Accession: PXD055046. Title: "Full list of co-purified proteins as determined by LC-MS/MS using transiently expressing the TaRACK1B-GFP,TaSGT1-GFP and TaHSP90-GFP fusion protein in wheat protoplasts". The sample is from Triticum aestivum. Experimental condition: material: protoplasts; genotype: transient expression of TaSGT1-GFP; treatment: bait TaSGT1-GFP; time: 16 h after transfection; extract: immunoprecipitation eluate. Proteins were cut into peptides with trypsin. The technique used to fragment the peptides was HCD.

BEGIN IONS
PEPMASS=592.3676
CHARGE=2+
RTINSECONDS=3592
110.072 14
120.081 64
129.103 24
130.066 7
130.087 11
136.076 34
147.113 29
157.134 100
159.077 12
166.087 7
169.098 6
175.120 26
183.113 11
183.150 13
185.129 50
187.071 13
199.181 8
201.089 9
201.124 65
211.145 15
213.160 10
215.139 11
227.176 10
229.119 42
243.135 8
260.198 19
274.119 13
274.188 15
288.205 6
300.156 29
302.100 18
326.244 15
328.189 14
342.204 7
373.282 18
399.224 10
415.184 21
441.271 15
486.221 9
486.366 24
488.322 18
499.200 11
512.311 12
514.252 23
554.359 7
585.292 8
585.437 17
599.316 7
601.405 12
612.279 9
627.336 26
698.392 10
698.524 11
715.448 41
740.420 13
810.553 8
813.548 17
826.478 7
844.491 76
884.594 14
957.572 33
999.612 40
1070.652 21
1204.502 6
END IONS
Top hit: LADADIVLLLK
ID confidence: 0.99
Modified residues: none | Theoretical neutral mass: 1182.7224 Da | Precursor mass error: -1.5 ppm | Share of listed intensity explained: 40% | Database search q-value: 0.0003 | Measured neutral mass: 1182.721 Da | Residues the ladder does not order: none
Fragment assignments:
y1 +K 147.113
y2 +L 260.198
y3 +L 373.282
y4 +L 486.366
y5 +V 585.437
y6 +I 698.524
y7 +D 813.548
y9 +DA 999.612
y10 +A 1070.652
b2 +LA 185.129
b3 +D 300.156
b5 +AD 486.221
y1-H2O 129.103
y1-NH3 130.087
a2 157.134
int DAD 302.100
int IVL 326.244
int DIV 328.189
int ADIV 399.224
int DADI 415.184
int DIVL 441.271
Apparently also in the isolation window: DLIENLTVLR/2 at m/z 593.34, with y1 175.120, b2 229.119, y2 288.205, b3 342.204, y4 488.322, b5 585.292, y5 601.405, y6 715.448, y7 844.491, y8 957.572